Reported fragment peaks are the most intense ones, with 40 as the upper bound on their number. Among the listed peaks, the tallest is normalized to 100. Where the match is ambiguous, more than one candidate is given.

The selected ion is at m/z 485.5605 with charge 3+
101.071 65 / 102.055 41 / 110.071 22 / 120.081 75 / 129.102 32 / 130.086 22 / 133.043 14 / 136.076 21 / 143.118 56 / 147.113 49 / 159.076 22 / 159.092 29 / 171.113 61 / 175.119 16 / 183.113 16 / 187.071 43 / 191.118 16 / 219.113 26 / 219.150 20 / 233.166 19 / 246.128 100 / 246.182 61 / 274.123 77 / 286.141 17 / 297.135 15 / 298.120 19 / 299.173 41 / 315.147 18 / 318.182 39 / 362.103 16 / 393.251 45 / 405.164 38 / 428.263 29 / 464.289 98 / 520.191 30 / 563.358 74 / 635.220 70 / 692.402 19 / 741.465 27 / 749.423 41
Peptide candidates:
1. C[+57.0215]LMDDAGEVAFVK - very high, 99%
Theoretical neutral mass: 1453.6581 Da | Backbone bonds with an ion: 11 of 12 | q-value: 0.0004 | Taxon: Zalophus californianus | Measured neutral mass: 1453.660 Da | Residues whose order the peaks leave open: C1-L2
Peaks accounted for:
101.071 65 <unassigned> / 102.055 41 <imm. E> / 110.071 22 <unassigned> / 120.081 75 <imm. F> / 129.102 32 <y1-H2O> / 130.086 22 <y1-NH3> / 133.043 14 <a1> / 136.076 21 <unassigned> / 143.118 56 <int VA-CO> / 147.113 49 <y1> / 159.076 22 <int DA-CO> / 159.092 29 <unassigned> / 171.113 61 <int VA> / 175.119 16 <unassigned> / 183.113 16 <unassigned> / 187.071 43 <int DA> / 191.118 16 <int AF-CO> / 219.113 26 <int AF> / 219.150 20 <unassigned> / 233.166 19 <unassigned> / 246.128 100 <a2> / 246.182 61 <y2> / 274.123 77 <b2> / 286.141 17 <int GEV> / 297.135 15 <unassigned> / 298.120 19 <unassigned> / 299.173 41 <unassigned> / 315.147 18 <unassigned> / 318.182 39 <int VAF> / 362.103 16 <int MDD> / 393.251 45 <y3> / 405.164 38 <b3> / 428.263 29 <unassigned> / 464.289 98 <y4> / 520.191 30 <b4> / 563.358 74 <y5> / 635.220 70 <b5> / 692.402 19 <y6> / 741.465 27 <unassigned> / 749.423 41 <y7>

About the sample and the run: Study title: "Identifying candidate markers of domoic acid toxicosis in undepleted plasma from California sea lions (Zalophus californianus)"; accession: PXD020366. Sample from Zalophus californianus. Recorded for this sample: material: plasma, undepleted. The proteins were cleaved with trypsin. Data acquired on Orbitrap Fusion Lumos.